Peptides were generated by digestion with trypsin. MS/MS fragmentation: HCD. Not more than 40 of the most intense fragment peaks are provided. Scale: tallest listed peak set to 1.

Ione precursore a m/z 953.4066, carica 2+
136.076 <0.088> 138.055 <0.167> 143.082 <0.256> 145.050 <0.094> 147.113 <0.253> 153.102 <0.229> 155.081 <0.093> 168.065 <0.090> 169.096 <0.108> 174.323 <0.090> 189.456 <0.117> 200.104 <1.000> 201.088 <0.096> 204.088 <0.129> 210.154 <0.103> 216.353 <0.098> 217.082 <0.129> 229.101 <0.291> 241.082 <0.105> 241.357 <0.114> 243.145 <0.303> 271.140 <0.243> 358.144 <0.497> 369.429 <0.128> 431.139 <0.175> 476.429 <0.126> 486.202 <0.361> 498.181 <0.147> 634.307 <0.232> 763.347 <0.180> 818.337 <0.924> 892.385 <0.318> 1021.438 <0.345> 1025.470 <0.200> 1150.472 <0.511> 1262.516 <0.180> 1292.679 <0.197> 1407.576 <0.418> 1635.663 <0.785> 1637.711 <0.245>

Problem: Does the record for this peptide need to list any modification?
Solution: The answer is no.

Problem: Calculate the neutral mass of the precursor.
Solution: The value is 1904.799 Da, the product of (m/z − 1.00728) and 2.

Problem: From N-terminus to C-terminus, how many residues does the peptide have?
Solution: Residues: 18.

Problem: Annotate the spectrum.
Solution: 147.113 y1, 634.307 y6, 763.347 y7, 892.385 y8, 1021.438 y9, 1150.472 y10, 1407.576 y12, 1635.663 y14, 818.337 y14²⁺, 143.082 b2, 200.104 b3, 271.140 b4, 243.145 a4, 169.096 internal AP, 201.088 internal EA, 229.101 internal PM, 358.144 internal PME, 431.139 internal EADD, 486.202 internal PMEQ

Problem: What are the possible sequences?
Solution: AAGAPMEQEEEEADDSVK
P(correct): 99%

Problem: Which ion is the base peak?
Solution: Ion: b3. m/z: 200.104. Corresponds to the first 3 residues (AAG), charge 1+.